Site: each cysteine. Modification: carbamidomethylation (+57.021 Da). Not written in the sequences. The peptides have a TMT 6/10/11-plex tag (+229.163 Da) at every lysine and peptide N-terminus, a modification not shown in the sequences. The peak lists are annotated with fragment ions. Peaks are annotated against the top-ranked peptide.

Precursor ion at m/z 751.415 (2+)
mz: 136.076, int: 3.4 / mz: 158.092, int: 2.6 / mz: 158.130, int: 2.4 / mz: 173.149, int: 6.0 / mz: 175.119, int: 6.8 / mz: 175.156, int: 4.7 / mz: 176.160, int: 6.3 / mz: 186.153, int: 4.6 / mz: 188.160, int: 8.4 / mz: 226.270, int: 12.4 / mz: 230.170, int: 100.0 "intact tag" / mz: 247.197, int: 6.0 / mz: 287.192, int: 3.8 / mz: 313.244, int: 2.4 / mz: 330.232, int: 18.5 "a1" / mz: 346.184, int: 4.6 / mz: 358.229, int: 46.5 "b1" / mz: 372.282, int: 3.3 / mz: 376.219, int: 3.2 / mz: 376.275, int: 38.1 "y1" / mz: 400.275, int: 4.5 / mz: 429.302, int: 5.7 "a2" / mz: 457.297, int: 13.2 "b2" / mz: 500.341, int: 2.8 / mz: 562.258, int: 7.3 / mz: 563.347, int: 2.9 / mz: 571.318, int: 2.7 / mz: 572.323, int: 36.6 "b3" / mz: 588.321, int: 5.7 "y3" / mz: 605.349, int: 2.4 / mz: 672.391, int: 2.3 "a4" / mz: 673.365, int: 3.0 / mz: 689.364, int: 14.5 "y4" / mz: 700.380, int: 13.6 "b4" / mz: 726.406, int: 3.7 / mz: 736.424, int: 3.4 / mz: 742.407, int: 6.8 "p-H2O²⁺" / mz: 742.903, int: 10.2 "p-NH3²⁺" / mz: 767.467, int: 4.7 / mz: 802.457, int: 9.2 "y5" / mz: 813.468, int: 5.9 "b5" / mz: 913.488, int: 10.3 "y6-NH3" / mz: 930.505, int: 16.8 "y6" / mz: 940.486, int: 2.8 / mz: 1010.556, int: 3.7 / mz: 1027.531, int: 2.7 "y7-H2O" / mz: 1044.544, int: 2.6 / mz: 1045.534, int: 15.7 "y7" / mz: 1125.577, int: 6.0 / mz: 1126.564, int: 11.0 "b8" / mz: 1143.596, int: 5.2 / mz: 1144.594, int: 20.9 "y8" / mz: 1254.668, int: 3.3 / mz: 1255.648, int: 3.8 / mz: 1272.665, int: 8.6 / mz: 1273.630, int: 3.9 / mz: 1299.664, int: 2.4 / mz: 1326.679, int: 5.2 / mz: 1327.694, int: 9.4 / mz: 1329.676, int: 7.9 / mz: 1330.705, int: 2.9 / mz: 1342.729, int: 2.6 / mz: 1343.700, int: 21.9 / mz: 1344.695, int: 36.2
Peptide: QVDQLTN[Ammonia-loss]DK
Est. probability: 65%
Other possibilities: n/a

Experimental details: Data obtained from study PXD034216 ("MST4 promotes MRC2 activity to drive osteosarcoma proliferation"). The biological source of the sample is Homo sapiens. Sample conditions: strain: SaOS-2; material: osteosarcoma cells; tmt mix: MST4 overexpression and empty vector control, three replicates each. Protease: trypsin. Peptides were fragmented with HCD and the spectra were recorded on Orbitrap Fusion.